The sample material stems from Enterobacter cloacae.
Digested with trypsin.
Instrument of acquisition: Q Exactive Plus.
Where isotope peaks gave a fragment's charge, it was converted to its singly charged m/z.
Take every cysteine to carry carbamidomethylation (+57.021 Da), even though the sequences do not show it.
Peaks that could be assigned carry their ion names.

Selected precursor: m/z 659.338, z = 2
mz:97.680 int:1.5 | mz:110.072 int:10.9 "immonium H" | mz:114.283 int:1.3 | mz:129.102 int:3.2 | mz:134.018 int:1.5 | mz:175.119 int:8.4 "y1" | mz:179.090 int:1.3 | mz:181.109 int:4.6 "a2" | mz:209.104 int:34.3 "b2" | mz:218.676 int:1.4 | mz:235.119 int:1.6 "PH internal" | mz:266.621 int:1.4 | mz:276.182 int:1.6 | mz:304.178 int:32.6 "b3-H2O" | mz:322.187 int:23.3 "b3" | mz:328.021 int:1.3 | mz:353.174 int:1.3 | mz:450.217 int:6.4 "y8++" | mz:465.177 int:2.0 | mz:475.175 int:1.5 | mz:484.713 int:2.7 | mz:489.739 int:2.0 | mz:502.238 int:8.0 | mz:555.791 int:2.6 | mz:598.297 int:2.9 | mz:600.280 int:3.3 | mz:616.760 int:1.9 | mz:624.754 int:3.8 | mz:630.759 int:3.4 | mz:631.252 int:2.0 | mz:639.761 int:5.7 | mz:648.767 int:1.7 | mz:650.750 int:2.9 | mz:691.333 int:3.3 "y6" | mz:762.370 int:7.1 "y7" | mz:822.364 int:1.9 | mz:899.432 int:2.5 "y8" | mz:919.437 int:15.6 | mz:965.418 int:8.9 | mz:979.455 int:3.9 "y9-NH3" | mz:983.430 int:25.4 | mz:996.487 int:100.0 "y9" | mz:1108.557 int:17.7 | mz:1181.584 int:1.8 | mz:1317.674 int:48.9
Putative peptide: HAIPHAGHNAHR 0.99
Elemental formula: C56H84N24O14
Calculated mass: 1316.6599 Da
Explained intensity: 57%
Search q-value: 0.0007
Protein match: 2-succinyl-6-hydroxy-2,4-cyclohexadiene-1-carboxylate synthase (menH, A0A7H8UF07)
Protein positions: 225-236
Species: Enterobacter cloacae
Observed mass: 1316.661 Da